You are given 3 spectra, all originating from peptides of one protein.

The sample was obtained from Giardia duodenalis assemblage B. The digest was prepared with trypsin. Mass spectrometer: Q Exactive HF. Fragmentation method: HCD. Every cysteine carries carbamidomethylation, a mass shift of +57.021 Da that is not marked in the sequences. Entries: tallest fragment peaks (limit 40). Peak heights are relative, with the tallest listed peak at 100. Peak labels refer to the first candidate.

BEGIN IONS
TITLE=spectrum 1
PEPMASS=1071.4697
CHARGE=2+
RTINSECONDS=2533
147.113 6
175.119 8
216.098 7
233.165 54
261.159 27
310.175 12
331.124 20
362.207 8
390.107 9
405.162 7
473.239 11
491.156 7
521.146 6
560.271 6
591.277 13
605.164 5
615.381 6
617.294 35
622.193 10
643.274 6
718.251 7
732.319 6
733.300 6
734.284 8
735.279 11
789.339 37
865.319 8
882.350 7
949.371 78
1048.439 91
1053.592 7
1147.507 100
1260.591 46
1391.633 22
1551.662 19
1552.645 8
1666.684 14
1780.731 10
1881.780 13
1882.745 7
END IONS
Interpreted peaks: y1 147.113, y2 310.175, y3 473.239, y4 560.271, y5 617.294, y6 732.319, y7 789.339, y8 949.371, y9 1048.439, y10 1147.507, y11 1260.591, y12 1391.633, y13 1551.662, y14 1666.684, y15 1780.731, y16 1881.780, b2 261.159, b3 362.207, b5 591.277, b7 882.350, b6-18 733.300, b6-17 734.284, b7-17 865.319, a2 233.165, internal TN 216.098, internal TND 331.124, internal NDC 390.107, internal CMI 405.162, internal TNDC 491.156, internal NDCM 521.146
Suggested sequence: FITNDCMIVVCGDGSYYK
ID confidence: firm, 99%

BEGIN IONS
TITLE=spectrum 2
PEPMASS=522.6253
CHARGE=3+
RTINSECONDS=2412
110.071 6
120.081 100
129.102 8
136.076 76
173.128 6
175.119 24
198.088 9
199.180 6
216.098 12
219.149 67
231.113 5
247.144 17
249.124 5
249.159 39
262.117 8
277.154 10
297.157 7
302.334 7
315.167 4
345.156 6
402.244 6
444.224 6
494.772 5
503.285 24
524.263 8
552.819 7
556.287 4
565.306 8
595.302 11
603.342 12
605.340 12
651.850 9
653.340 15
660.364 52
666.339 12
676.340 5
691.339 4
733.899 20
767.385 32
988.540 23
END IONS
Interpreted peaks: y1 175.119, y5 605.340, y8^2+ 503.285, y9^2+ 552.819, y10^2+ 603.342, y11^2+ 660.364, y12^2+ 733.899, b2 247.144, y8-17 988.540, y8-17^2+ 494.772, y11-17^2+ 651.850, b4-18 444.224, a2 219.149, internal NT-18 198.088, internal NT 216.098, internal FN 262.117, internal NTV-18 297.157, internal NTV 315.167, F immonium 120.081, Y immonium 136.076
Suggested sequence: VFNTVPFRPLYGR
ID confidence: firm, 99%
Likely interfering peptide: YLTAAAMFR (2+, m/z 522.27): b2 277.154, y4 524.263, y5 595.302, y6 666.339, y7 767.385

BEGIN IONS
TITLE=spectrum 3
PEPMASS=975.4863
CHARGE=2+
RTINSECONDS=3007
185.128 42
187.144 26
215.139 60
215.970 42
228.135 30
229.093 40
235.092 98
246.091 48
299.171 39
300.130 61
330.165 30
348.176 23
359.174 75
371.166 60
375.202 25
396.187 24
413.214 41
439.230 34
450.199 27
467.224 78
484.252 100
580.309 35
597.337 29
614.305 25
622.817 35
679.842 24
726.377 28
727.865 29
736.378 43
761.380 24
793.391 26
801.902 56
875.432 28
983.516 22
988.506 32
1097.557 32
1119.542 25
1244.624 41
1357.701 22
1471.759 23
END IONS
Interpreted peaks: y2 235.092, y3 348.176, b2 185.128, b3 299.171, b4 413.214, b5 484.252, b6 597.337, b7 726.377, b9 983.516, b10 1097.557, b11 1244.624, b11^2+ 622.817, b12 1357.701, b13 1471.759, b13^2+ 736.378, b14^2+ 801.902, y3-18 330.165, b4-17 396.187, b5-17 467.224, b6-17 580.309, b11-17^2+ 614.305, b13-17^2+ 727.865, b14-17^2+ 793.391, internal LT-28 187.144, internal LT 215.139, internal LN 228.135, internal NN 229.093, internal NM 246.091, internal ANN 300.130, internal LNM 359.174, internal ANNA 371.166, internal NFL 375.202
Suggested sequence: IANNAIEKENFLNMLTD
ID confidence: firm, 99%

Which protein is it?
WD-40 repeat protein family (QR46_1815, A0A132NVU3).

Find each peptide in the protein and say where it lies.
VFNTVPFRPLYGR (55-67), FITNDCMIVVCGDGSYYK (329-346), IANNAIEKENFLNMLTD (349-365).

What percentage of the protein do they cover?
13% coverage, from 48 of 365 residues.